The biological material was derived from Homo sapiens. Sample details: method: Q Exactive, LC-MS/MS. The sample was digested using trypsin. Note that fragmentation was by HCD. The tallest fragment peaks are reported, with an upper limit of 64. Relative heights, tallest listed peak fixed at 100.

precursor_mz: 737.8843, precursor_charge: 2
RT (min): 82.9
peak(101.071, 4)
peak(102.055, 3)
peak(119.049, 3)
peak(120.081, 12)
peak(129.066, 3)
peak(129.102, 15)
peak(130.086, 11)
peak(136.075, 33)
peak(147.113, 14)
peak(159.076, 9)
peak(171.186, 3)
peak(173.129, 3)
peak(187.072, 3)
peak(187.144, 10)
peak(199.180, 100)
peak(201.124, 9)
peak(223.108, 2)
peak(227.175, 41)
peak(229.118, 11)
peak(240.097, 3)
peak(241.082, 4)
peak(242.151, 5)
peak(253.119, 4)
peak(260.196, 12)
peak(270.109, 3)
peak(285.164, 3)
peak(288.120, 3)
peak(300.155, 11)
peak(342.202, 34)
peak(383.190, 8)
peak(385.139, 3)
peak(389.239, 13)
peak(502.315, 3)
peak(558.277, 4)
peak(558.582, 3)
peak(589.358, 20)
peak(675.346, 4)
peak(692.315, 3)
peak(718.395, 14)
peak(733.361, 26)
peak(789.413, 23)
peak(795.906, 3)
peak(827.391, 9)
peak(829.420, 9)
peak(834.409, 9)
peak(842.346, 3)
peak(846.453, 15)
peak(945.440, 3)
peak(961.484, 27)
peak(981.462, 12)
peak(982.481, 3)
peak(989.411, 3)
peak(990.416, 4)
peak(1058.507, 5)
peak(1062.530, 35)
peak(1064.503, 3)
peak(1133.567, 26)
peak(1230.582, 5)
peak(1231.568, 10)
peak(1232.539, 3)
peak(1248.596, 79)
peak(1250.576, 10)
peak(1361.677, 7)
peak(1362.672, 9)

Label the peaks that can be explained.
y1 (147.113), y2 (260.196), y3 (389.239), y5 (589.358), y6 (718.395), y7 (846.453), y8 (961.484), y9 (1062.530), y10 (1133.567), y11 (1248.596), y12 (1361.677), b2 (227.175), b3 (342.202), y1-H2O (129.102), y1-NH3 (130.086), y7-NH3 (829.420), y10-H2O++ (558.277), y11-H2O (1230.582), y11-NH3 (1231.568), a2 (199.180), internal DA-CO (159.076), internal SL-CO (173.129), internal DA (187.072), internal SL (201.124), internal LD (229.118), internal DAT-H2O (270.109), internal DAT (288.120), internal LDA (300.155), immonium Q (101.071), immonium E (102.055), y12 13C (1362.672)

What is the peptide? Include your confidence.
ILDATDQESLELK (prob. 99%)

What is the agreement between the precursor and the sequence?
The calculated m/z is 737.8854, so the error is -1.5 ppm.

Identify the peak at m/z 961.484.
Peak at m/z 961.484, assigned y8: the last 8 residues (DQESLELK), charge 1+.

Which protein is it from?
Dyslexia-associated protein KIAA0319-like protein (KIAA0319L, Q8IZA0), residues 970 to 982.

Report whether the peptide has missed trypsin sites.
No.